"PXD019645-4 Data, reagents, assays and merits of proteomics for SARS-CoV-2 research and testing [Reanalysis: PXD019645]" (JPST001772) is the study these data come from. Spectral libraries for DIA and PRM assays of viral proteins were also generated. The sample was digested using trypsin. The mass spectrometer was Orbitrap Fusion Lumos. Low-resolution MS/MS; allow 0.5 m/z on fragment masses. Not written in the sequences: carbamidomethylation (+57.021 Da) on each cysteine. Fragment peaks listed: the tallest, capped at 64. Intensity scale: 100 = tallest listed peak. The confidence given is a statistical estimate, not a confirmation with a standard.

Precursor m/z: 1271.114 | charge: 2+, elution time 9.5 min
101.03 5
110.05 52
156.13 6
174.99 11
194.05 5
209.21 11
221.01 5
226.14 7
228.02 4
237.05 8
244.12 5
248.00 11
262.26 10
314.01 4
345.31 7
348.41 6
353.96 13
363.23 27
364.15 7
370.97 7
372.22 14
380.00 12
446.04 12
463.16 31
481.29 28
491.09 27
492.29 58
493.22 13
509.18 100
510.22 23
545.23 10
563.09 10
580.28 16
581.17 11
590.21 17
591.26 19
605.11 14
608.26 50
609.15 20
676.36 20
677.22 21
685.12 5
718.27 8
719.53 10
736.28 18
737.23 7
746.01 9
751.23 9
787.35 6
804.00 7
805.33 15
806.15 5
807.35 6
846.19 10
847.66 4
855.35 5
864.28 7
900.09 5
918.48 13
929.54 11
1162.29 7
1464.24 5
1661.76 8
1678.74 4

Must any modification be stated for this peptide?
No.

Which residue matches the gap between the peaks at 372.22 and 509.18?
Peak-to-peak difference 136.96; matches histidine (H), residue mass 137.06.

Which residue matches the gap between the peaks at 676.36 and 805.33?
Spacing 128.97 -> glutamate (E), residue mass 129.04.

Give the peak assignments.
y1 at 174.99, y2 at 262.26, y3 at 363.23, y4 at 492.29, y6 at 676.36, y7 at 805.33, y8 at 918.48, b3 at 372.22, b4 at 509.18, b5 at 608.26, b6 at 736.28, b7 at 864.28, y3-H2O at 345.31, y7-H2O at 787.35, b2-H2O at 226.14, b4-H2O at 491.09, b5-H2O at 590.21, b5-NH3 at 591.26, b6-H2O at 718.27, a4 at 481.29, a5 at 580.28, imm. H at 110.05, y3 isotope at 364.15, y4 isotope at 493.22, b4 isotope at 510.22, b5 isotope at 609.15, b6 isotope at 737.23, y7 isotope at 806.15

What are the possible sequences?
ENQHVQQTLNSTNEIEALETSR (confidence 99%)